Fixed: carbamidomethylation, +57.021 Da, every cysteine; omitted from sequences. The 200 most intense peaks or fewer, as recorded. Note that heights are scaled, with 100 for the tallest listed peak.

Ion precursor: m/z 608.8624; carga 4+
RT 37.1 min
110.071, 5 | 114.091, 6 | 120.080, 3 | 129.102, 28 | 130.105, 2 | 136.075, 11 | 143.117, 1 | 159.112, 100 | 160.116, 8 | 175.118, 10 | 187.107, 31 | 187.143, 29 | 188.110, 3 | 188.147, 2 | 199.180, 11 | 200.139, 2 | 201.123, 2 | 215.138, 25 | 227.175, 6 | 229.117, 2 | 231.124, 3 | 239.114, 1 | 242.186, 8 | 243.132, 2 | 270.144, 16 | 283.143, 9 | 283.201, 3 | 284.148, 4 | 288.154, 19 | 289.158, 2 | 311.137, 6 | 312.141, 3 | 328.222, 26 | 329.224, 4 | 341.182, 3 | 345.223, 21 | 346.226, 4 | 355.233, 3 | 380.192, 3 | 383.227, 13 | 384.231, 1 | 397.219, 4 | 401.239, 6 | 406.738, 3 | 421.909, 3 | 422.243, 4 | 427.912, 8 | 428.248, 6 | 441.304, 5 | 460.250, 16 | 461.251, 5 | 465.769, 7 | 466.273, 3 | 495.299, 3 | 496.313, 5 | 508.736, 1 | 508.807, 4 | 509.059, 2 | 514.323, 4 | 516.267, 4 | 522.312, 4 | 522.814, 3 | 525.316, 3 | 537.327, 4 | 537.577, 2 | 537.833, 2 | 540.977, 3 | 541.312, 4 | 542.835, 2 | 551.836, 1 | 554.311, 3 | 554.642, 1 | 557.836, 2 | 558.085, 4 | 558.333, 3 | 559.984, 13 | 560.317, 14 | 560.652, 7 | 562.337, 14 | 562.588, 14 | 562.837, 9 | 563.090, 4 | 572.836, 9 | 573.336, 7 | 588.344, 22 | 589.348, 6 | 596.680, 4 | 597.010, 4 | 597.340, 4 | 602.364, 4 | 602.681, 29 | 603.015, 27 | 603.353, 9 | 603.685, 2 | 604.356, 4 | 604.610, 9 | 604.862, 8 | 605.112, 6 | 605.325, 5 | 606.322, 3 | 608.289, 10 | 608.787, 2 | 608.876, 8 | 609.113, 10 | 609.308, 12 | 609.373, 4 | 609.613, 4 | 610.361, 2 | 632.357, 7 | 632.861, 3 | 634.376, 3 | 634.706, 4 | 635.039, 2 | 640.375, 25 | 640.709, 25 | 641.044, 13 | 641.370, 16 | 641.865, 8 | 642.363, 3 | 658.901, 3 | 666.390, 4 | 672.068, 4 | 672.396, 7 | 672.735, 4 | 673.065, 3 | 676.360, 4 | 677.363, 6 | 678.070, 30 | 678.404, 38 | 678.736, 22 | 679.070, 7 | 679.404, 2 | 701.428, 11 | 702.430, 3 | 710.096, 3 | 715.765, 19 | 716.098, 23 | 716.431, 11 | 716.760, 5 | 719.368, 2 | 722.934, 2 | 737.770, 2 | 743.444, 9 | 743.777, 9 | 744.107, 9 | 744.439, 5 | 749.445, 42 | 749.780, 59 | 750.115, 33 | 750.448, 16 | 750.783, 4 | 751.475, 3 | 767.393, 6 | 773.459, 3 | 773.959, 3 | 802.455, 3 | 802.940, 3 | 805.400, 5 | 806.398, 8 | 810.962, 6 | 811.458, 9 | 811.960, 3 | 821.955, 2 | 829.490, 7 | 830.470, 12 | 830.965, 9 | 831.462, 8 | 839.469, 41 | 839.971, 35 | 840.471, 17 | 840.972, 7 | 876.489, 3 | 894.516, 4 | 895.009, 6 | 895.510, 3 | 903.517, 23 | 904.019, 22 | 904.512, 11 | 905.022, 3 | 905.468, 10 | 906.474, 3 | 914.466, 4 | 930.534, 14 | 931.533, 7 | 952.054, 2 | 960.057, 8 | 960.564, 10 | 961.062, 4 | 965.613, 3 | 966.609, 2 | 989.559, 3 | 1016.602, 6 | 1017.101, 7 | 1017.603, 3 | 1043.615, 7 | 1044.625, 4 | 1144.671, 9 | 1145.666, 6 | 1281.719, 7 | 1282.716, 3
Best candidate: SVTLLIKGPNKHTLTQIKDAVR - confident
PTMs: none; Precursor mass error: -2.9 ppm; From protein: T-complex protein 1 subunit zeta (CCT6A, P40227); Measured neutral mass: 2431.420 Da
Fragment ions:
  159.11 a2
  749.78 y20^3 M+1
  749.45 y20^3
  839.47 y15^2
  678.40 y18^3 M+1
  839.97 y15^2 M+1
  750.12 y20^3 M+2
  187.11 b2
  678.07 y18^3
  602.68 y16^3
  187.14 int(TL-CO)
  603.02 y16^3 M+1
  328.22 int(TLL)
  640.71 y17^3 M+1
  215.14 int(TL)
  640.38 y17^3
  903.52 y16^2
  716.10 y19^3 M+1
  588.34 y5
  678.74 y18^3 M+2
  904.02 y16^2 M+1
  345.22 y3
  288.15 b3
  715.77 y19^3
  840.47 y15^2 M+2
  460.25 y4
  641.37 y11^2
  270.14 b3-H2O
  750.45 y20^3 M+3
  560.32 y15^3 M+1
  930.53 y8
  562.34 y20^4
  562.59 y20^4 M+1
  559.98 y15^3
  641.04 y17^3 M+2
  383.23 b4-H2O
  830.47 y15-H2O^2
  716.43 y19^3 M+2
  199.18 int(LL-CO)
  701.43 y6
  960.56 y17^2 M+1
  175.12 y1
  743.44 b14-NH3^2
  1144.67 y10
  603.35 y16^3 M+2
  572.84 y10^2
  562.84 y20^4 M+2
  811.46 y14^2 M+1
  604.61 parent-NH3^4
  830.97 y15-H2O^2 M+1
  427.91 y11^3
  604.86 parent-NH3^4 M+1
  160.12 a2 M+1
  960.06 y17^2
  831.46 y15-H2O^2 M+2
  242.19 int(IK)
  632.36 y11-H2O^2
  931.53 y8 M+1
  679.07 y18^3 M+3
  840.97 y15^2 M+3
  1043.62 y9
  465.77 y8^2
  560.65 y15^3 M+2
  1281.72 y11
  829.49 y7
  573.34 y10^2 M+1
  1017.10 y18^2 M+1
  895.01 y16-NH3^2
  1145.67 y10 M+1
  227.18 int(LL)
  428.25 int(IKDA)
  589.35 y5 M+1
  401.24 b4
  1016.60 y18^2
  605.11 parent-NH3^4 M+2
  810.96 y14^2
  110.07 immonium H
  496.31 b5-H2O
  716.76 y19^3 M+3
  441.30 int(TLLI)
  461.25 y4 M+1
  541.31 y14^3 M+1
  1044.63 y9 M+1
  961.06 y17^2 M+2
  397.22 int(KGPN)
  514.32 b5
  563.09 y20^4 M+3
  346.23 y3 M+1
  894.52 y16-H2O^2
  329.22 int(TLL) M+1
  522.31 y9^2
  632.86 y11-H2O^2 M+1
  466.27 y8^2 M+1
  895.51 y16-NH3^2 M+1
  702.43 y6 M+1
  406.74 y7-NH3^2
  522.81 y9^2 M+1
  540.98 y14^3
  188.11 b2 M+1
  1017.60 y18^2 M+2
  1282.72 y11 M+1
  811.96 y14^2 M+2
  289.16 b3 M+1
  188.15 int(TL-CO) M+1
  603.69 y16^3 M+3
  201.12 int(VT)
  384.23 b4-H2O M+1
  239.11 int(HT)

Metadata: Material from Homo sapiens was analysed. The peptides come from proteins digested with trypsin. MS/MS fragmentation: HCD.